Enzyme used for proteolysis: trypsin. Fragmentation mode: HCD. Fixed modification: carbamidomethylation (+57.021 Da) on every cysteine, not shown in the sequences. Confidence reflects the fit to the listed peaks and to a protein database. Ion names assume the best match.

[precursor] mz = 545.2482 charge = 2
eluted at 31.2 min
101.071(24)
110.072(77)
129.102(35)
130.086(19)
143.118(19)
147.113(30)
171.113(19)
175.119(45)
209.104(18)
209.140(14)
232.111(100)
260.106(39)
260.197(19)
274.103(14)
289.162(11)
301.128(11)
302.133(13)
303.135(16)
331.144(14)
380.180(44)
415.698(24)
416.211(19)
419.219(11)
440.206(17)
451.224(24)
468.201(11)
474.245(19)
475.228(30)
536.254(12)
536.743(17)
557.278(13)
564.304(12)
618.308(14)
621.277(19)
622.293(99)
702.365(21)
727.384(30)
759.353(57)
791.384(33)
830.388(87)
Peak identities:
y1 +R: 175.119
y4 +AND: 475.228
y5 +F: 622.293
y6 +H: 759.353
y6++: 380.180
y7 +A: 830.388
y7++: 415.698
b2 +CV: 260.106
b3 +A: 331.144
b4 +H: 468.201
y5-NH3++: 303.135
a2: 232.111
a4: 440.206
internal VA-CO: 143.118
internal VA: 171.113
internal AH: 209.104
immonium H: 110.072
ID: CVAHFANDR
Certainty: 99%
Modified residues: only the fixed ones | Error: -0.3 ppm | Backbone bonds with an ion: 5 of 8 | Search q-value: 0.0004 | Measured neutral mass: 1088.482 Da | Termini: one end was not made by the enzyme